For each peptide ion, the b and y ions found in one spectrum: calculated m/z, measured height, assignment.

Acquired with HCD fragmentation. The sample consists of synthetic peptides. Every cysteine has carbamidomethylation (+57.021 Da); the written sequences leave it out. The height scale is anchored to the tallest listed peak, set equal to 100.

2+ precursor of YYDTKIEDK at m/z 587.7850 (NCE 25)
[262.140, 28] y2
[327.134, 25] b2
[391.182, 5] y3
[424.722, 11] y7^2+
[442.161, 12] b3
[504.266, 7] y4
[506.253, 26] y8^2+
[543.209, 4] b4
[632.361, 7] y5
[671.304, 3] b5
[733.409, 22] y6
[784.388, 6] b6
[848.436, 100] y7
[913.430, 16] b7
[1011.499, 19] y8
[1028.457, 12] b8

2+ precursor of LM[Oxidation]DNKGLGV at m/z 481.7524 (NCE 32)
[118.086, 38] y1
[175.108, 82] y2
[261.127, 25] b2
[288.192, 3] y3
[338.160, 4] b6^2+
[345.213, 2] y4
[376.154, 9] b3
[423.213, 3] b8^2+
[425.210, 17] y8^2+
[473.308, 30] y5
[490.197, 8] b4
[587.351, 33] y6
[618.292, 6] b5
[675.313, 47] b6
[702.378, 100] y7
[788.397, 16] b7
[845.419, 10] b8
[849.413, 60] y8

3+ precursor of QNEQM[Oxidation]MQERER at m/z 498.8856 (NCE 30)
[175.119, 13] y1
[230.635, 5] y3^2+
[243.109, 6] b2
[295.156, 5] y4^2+
[304.162, 1] y2
[359.186, 21] y5^2+
[372.151, 7] b3
[424.706, 11] y6^2+
[460.263, 4] y3
[498.223, 100] y7^2+
[562.253, 53] y8^2+
[626.774, 55] y9^2+
[660.769, 1] b10^2+
[683.796, 31] y10^2+

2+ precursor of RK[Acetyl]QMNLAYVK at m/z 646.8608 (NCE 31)
[147.113, 94] y1
[246.181, 19] y2
[350.682, 12] b5^2+
[407.224, 56] b6^2+
[409.245, 18] y3
[442.742, 17] b7^2+
[700.356, 14] b5
[813.440, 14] b6
[884.477, 100] b7
[1047.540, 85] b8
[1146.609, 30] b9

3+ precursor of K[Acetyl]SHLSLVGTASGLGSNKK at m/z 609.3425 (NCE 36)
[147.113, 47] y1
[258.145, 10] b2
[275.208, 17] y2
[352.208, 8] y7^2+
[389.251, 5] y3
[395.204, 10] b3
[395.725, 23] y8^2+
[483.274, 8] b9^2+
[508.288, 11] b4
[533.304, 78] y5
[595.320, 36] b5
[646.388, 32] y6
[703.410, 64] y7
[708.404, 77] b6
[790.442, 100] y8
[807.472, 42] b7
[861.479, 36] y9
[864.494, 35] b8
[965.541, 8] b9
[1019.548, 29] y11

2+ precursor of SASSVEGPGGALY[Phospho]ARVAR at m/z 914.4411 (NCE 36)
[159.076, 36] b2
[175.119, 34] y1
[246.108, 18] b3
[246.156, 9] y2
[333.140, 14] b4
[345.224, 13] y3
[432.209, 4] b5
[501.326, 3] y4
[528.771, 7] y9^2+
[557.282, 11] y10^2+
[572.363, 11] y5
[605.808, 70] y11^2+
[634.319, 100] y12^2+
[698.840, 15] y13^2+
[748.375, 14] y14^2+
[772.347, 3] b9
[791.891, 16] y15^2+
[815.392, 18] y6
[835.406, 16] y16^2+
[870.925, 5] y17^2+
[928.476, 20] y7
[999.514, 12] y8
[1056.535, 17] y9
[1113.557, 25] y10
[1210.609, 36] y11
[1267.631, 35] y12
[1396.673, 10] y13
[1495.742, 2] y14

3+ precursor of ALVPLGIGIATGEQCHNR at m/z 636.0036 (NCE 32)
[175.119, 6] y1
[185.128, 100] b2
[284.197, 16] b3
[289.162, 9] y2
[381.250, 15] b4
[426.221, 8] y3
[450.691, 4] y7^2+
[501.215, 10] y8^2+
[536.733, 15] y9^2+
[551.355, 9] b6
[586.251, 10] y4
[593.275, 5] y10^2+
[621.786, 32] y11^2+
[678.328, 7] y12^2+
[706.839, 46] y13^2+
[714.310, 10] y5
[763.381, 19] y14^2+
[811.907, 58] y15^2+
[843.353, 4] y6
[861.441, 5] y16^2+
[900.374, 22] y7
[1001.422, 25] y8
[1072.459, 37] y9
[1185.543, 6] y10
[1242.564, 23] y11
[1355.648, 2] y12
[1412.670, 7] y13

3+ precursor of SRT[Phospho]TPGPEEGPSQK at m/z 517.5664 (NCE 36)
[147.113, 24] y1
[230.132, 6] y4^2+
[244.140, 14] b2
[275.171, 14] y2
[312.131, 4] b5^2+
[362.203, 20] y3
[436.211, 47] y8^2+
[459.256, 44] y4
[513.249, 6] y10^2+
[516.278, 100] y5
[526.202, 45] b4
[645.320, 72] y6
[680.276, 86] b6
[774.363, 58] y7
[871.416, 59] y8
[906.372, 5] b8
[928.437, 18] y9

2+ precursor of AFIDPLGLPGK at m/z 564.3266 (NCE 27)
[147.113, 1] y1
[204.134, 4] y2
[219.113, 95] b2
[301.187, 61] y3
[332.197, 14] b3
[341.218, 38] y7^2+
[398.732, 4] y8^2+
[414.271, 3] y4
[447.224, 16] b4
[455.274, 6] y9^2+
[471.293, 11] y5
[528.808, 4] y10^2+
[544.277, 2] b5
[584.377, 4] y6
[657.361, 2] b6
[681.429, 100] y7
[714.382, 6] b7
[796.456, 78] y8
[827.466, 12] b8
[909.540, 68] y9
[1056.609, 1] y10

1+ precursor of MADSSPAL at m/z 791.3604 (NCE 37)
[132.102, 5] y1
[203.085, 30] b2
[203.139, 25] y2
[300.192, 100] y3
[318.112, 31] b3
[387.224, 7] y4
[405.144, 4] b4
[492.176, 1] b5

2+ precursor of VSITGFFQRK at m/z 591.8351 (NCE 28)
[147.113, 4] y1
[187.108, 19] b2
[300.192, 4] b3
[303.214, 5] y2
[391.719, 6] y6^2+
[401.239, 11] b4
[431.272, 7] y3
[442.243, 46] y7^2+
[458.261, 1] b5
[498.785, 52] y8^2+
[542.301, 70] y9^2+
[578.341, 21] y4
[725.409, 19] y5
[782.431, 72] y6
[883.478, 100] y7
[996.562, 23] y8
[1036.557, 2] b9
[1083.595, 16] y9

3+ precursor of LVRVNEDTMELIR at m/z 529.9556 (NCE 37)
[175.119, 31] y1
[213.160, 5] b2
[288.203, 14] y2
[291.690, 2] b5^2+
[356.211, 2] b6^2+
[369.261, 11] b3
[401.287, 45] y3
[413.725, 3] b7^2+
[464.248, 3] b8^2+
[468.329, 4] b4
[530.330, 100] y4
[582.372, 18] b5
[661.370, 44] y5
[688.354, 9] y11^2+
[711.415, 14] b6
[737.888, 7] y12^2+
[762.418, 26] y6
[826.442, 47] b7
[877.445, 8] y7
[927.489, 15] b8
[1058.530, 2] b9
[1187.573, 2] b10

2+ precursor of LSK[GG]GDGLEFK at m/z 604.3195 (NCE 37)
[147.113, 32] y1
[201.123, 8] b2
[294.181, 67] y2
[423.224, 15] y3
[443.261, 8] b3
[500.283, 2] b4
[504.261, 7] y8^2+
[536.308, 4] y4
[547.777, 7] y9^2+
[593.329, 36] y5
[615.310, 2] b5
[672.331, 6] b6
[708.356, 15] y6
[765.378, 100] y7
[785.415, 2] b7
[914.458, 2] b8
[1007.516, 13] y8
[1094.548, 17] y9